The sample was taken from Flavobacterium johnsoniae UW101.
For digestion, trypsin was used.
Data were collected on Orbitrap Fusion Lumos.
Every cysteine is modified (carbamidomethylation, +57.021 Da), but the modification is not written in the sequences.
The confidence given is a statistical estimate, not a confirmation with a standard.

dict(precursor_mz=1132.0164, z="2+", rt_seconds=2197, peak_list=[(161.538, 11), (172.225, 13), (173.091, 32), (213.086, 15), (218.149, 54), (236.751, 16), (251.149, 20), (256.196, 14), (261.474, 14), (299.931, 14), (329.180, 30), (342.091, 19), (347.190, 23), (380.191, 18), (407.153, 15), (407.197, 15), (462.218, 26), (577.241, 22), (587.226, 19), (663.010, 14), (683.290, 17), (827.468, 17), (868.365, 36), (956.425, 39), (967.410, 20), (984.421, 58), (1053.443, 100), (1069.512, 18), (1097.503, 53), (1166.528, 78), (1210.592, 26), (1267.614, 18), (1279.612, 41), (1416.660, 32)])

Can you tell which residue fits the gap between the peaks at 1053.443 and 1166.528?
A gap of 113.085 fits leucine or isoleucine (L/I), residue mass 113.084.

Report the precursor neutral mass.
Applying (m/z − 1.00728) × 2 yields 2262.018 Da.

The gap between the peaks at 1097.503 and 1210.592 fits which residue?
The difference is 113.089, which corresponds to leucine or isoleucine (L/I), residue mass 113.084.

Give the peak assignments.
y2 +AK 218.15, y3 +E 347.19, y4 +D 462.22, y5 +D 577.24, y7 +YQ 868.37, y9 +GQ 1053.44, y10 +L 1166.53, y11 +L 1279.61, y12 +H 1416.66, b2 +TA 173.09, b9 984.42, b10 +L 1097.50, b11 +L 1210.59, b12 +G 1267.61, y3-18 329.18, b6-18 587.23, a9 956.43, a10 1069.51, internal HL 251.15, internal LEH 380.19, internal YQD 407.15

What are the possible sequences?
TAETSDLEHLLGQYQDDEAK (near certain, 99%)

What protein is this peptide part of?
Amino acid permease-associated region (Fjoh_2130, A5FI07), residues 524 to 543.

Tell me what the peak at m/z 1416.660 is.
For m/z 1416.660, the assignment is y12: the last 12 residues (HLLGQYQDDEAK), charge 1+.